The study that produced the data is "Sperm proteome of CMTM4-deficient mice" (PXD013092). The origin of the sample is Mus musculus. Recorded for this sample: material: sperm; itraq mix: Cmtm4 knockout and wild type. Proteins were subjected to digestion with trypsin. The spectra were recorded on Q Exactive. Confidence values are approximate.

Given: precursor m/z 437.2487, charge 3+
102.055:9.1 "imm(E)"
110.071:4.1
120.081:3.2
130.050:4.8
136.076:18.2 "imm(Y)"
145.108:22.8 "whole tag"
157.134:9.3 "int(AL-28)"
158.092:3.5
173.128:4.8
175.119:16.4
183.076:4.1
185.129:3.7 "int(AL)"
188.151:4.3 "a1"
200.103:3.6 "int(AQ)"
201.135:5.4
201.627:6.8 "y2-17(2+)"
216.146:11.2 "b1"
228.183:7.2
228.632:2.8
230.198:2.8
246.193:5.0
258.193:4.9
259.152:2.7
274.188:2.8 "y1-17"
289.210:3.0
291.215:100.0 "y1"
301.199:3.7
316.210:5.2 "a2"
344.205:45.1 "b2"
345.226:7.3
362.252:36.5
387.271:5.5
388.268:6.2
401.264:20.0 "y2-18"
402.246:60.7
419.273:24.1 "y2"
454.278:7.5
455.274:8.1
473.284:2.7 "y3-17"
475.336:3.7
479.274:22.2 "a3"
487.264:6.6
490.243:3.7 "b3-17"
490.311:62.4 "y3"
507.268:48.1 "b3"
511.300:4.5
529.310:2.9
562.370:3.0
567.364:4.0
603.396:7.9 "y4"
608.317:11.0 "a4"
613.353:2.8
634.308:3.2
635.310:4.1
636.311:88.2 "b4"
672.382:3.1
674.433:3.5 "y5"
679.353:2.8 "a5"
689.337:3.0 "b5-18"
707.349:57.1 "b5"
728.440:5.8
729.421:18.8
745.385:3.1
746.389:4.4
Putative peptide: (+144.10)-AQYEALAQK(+144.10) [0.99]
Molecular formula: C53[13C]6H96N14[15N]2O17
Monoisotopic mass: 1308.7281 Da
Intensity explained: 68%
Bonds covered: 8 of 8
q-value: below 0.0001
Source protein: Keratin, type I cytoskeletal 18 (Krt18, P05784)